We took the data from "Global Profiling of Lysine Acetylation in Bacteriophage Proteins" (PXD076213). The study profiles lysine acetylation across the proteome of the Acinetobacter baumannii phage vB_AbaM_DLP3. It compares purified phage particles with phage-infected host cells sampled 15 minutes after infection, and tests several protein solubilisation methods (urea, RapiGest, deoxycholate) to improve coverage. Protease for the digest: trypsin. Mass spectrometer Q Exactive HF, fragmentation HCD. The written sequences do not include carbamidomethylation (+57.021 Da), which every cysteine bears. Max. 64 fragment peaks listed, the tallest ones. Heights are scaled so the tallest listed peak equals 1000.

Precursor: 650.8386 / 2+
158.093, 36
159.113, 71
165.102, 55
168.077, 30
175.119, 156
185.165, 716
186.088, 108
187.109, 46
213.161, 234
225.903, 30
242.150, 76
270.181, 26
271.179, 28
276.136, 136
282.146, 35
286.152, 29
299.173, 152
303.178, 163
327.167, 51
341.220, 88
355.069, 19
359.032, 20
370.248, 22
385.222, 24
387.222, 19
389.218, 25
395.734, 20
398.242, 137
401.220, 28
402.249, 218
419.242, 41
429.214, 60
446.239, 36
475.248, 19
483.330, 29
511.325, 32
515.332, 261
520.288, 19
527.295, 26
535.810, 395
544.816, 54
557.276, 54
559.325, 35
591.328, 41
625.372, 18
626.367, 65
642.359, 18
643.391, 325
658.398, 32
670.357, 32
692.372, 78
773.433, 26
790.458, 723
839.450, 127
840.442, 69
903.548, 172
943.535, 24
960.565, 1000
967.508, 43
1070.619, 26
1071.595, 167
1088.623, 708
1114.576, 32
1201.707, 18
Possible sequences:
- SVFQFTATPFR (fairly high)
Mods: none
Chemical formula: C62H89N15O16
Calculated mass: 1299.6612 Da
Mass error: +1.1 ppm
Share of listed intensity explained: 9%
Backbone bonds with an ion: 8 of 10
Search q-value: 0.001
Precursor neutral mass: 1299.663 Da
What each peak is: 175.119 = y1, 839.450 = y7, 692.372 = y6, 159.113 = a2, 187.109 = b2, 967.508 = y8, 419.242 = y3, 591.328 = y5, 158.093 = y1-NH3, 1114.576 = y9, 475.248 = y8-H2O++, 520.288 = y4
Likely interfering peptide: VIQGLFQIVQR (2+, m/z 650.89): 213.161 = b2, 303.178 = y2, 341.220 = b3, 398.242 = b4, 402.249 = y3, 511.325 = b5, 515.332 = y4, 643.391 = y5, 658.398 = b6, 790.458 = y6, 903.548 = y7, 960.565 = y8, 1088.623 = y9, 1201.707 = y10